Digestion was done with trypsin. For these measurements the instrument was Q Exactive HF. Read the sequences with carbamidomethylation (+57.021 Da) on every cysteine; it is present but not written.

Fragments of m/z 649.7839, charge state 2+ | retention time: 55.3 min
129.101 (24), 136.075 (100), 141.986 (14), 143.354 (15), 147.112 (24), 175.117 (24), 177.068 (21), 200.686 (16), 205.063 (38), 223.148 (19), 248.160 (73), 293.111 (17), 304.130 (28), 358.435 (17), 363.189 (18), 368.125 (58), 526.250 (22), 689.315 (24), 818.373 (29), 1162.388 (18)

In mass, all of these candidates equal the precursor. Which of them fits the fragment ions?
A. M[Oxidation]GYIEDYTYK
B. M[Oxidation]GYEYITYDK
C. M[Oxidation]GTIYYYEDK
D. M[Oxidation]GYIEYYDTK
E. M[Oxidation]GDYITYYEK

Chosen: D (M[Oxidation]GYIEYYDTK). For the b and y ions, the match counts are 4 for A, 4 for B, 2 for C, 7 for D and 2 for E.

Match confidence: 99%
Labelled peaks: 129.101 = y1-H2O, 136.075 = immonium Y, 147.112 = y1, 177.068 = a2, 205.063 = b2, 248.160 = y2, 293.111 = int EY, 304.130 = b3-CH4SO, 363.189 = y3, 368.125 = b3, 526.250 = y4, 689.315 = y5